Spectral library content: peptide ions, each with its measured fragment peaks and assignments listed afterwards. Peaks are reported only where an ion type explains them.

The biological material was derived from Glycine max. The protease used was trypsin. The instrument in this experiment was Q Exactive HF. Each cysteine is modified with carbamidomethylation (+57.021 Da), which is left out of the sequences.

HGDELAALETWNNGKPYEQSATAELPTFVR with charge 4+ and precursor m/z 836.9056
233.128 7 internal-PY-CO
243.134 5 internal-EL
260.140 2 internal-TW-CO
261.123 5 internal-PY
274.187 1 y2
288.134 3 internal-TW
292.103 1 b3-H2O
301.128 2 internal-WN
302.135 5 internal-TAE
310.114 5 b3
310.181 6 y5^2
328.164 2 internal-PTF-H2O
346.176 4 internal-PTF
347.662 2 b7^2
390.168 10 internal-PYE
404.204 2 b8^2
421.257 4 y3
439.158 6 b4
518.223 9 internal-PYEQ
524.244 2 a5
552.241 14 b5
595.288 4 a6
601.341 2 y5-H2O
602.334 7 y5-NH3
605.270 2 b6-H2O
619.356 100 y5
623.278 29 b6
666.321 6 a7
676.305 5 b7-H2O
694.314 51 b7
732.439 32 y6
779.408 2 a8
807.399 30 b8
843.466 2 y7-H2O
861.485 31 y7
932.523 26 y8
936.442 31 b9
1015.553 7 y9-H2O
1016.564 9 y9-H2O isotope
1019.472 13 b10-H2O
1033.569 29 y9
1037.485 16 b10
1104.607 8 y10
1191.642 10 y11
1319.682 2 y12
1337.619 4 b12
1691.817 2 y15-NH3
Match confidence: probable

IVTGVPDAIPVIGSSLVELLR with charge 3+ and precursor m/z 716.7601
159.076 3 internal-TG
169.133 55 internal-VP-CO
171.112 4 internal-IG
173.127 1 internal-VT-CO
175.119 20 y1
185.091 3 internal-PD-CO
185.164 38 a2
197.128 50 internal-VP
201.122 7 internal-VT
213.086 26 internal-PD
213.159 26 b2
240.133 7 internal-VTG-H2O
243.133 1 internal-EL
254.150 3 internal-GVP
258.144 23 internal-VTG
270.181 3 internal-VIG
271.176 4 y2-NH3
284.123 74 internal-PDA
288.202 9 y2
310.211 12 internal-IPV
314.207 4 b3
342.202 3 internal-LVE
343.235 7 a4
353.218 11 b4-H2O
357.212 10 internal-VTGV
367.235 6 internal-PVIG
371.228 37 b4
384.261 2 y3-NH3
397.207 36 internal-PDAI
401.287 16 y3
442.302 16 a5
452.286 4 b5-H2O
470.296 25 b5
494.262 4 internal-PDAIP
512.315 2 y4-H2O
530.329 22 y4
567.348 2 b6
593.330 8 internal-PDAIPV
629.396 43 y5
682.372 2 b7
725.422 4 a8
735.403 5 b8-H2O
742.481 23 y6
753.415 18 b8
829.511 20 y7
838.504 3 a9
848.480 6 b9-H2O
866.494 21 b9
916.542 30 y8
955.557 6 y9-H2O
973.565 100 y9
1062.622 4 b11
1068.638 5 y10-H2O
1086.648 58 y10
1185.715 12 y11
1264.763 7 y12-H2O
1282.769 67 y12
Match confidence: confident

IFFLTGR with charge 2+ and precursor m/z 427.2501
86.097 100 imm L/I
112.088 2 imm R-NH3
120.081 60 imm F
158.092 5 y1-NH3
159.077 1 internal-TG
175.119 7 y1
215.114 3 y2-NH3
215.139 3 internal-LT
232.141 2 y2
233.165 40 a2
261.160 14 b2
267.148 5 internal-FF-CO
295.145 3 internal-FF
316.162 7 y3-NH3
333.188 10 y3
408.226 1 b3
429.245 1 y4-NH3
446.272 15 y4
575.328 1 y5-H2O
576.314 2 y5-NH3
593.340 36 y5
740.408 7 y6
Match confidence: confident

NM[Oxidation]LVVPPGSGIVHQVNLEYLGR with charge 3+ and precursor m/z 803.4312
169.133 7 internal-VP-CO
171.112 3 internal-GI
175.118 9 y1
185.164 7 internal-LV-CO
197.128 8 internal-VP
198.088 5 b2-CH4SO
213.159 8 internal-LV
232.140 7 y2
245.059 10 b2-NH3
261.125 6 internal-M[Oxidation]L
262.085 100 b2
299.136 6 internal-PGSG
311.171 12 b3-CH4SO
345.219 3 y3
347.177 7 a3
358.144 4 b3-NH3
367.200 8 y6-NH3^2
375.169 55 b3
446.241 13 a4
474.237 27 b4
508.289 14 y4
637.337 4 y5
733.398 80 y6-NH3
750.419 3 y6
821.442 9 y15^2
861.445 2 y16-NH3^2
869.970 16 y16^2
870.467 20 y16^2 isotope
909.492 4 y17-H2O^2
909.991 9 y17-NH3^2
918.490 96 y17^2
963.524 11 y8
968.027 7 y18^2
1091.587 13 y9
1228.643 21 y10
1327.708 11 y11
1738.913 13 y16
Match confidence: confident

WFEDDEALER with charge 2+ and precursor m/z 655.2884
102.056 18 imm E
120.081 63 imm F
159.091 100 imm W
175.119 58 y1
287.136 6 y2-NH3
306.158 41 a2
334.155 5 b2
488.283 34 y4
617.321 27 y5
732.350 18 y6
847.375 28 y7
958.413 9 y8-H2O
976.424 49 y8
1123.472 26 y9
Match confidence: confident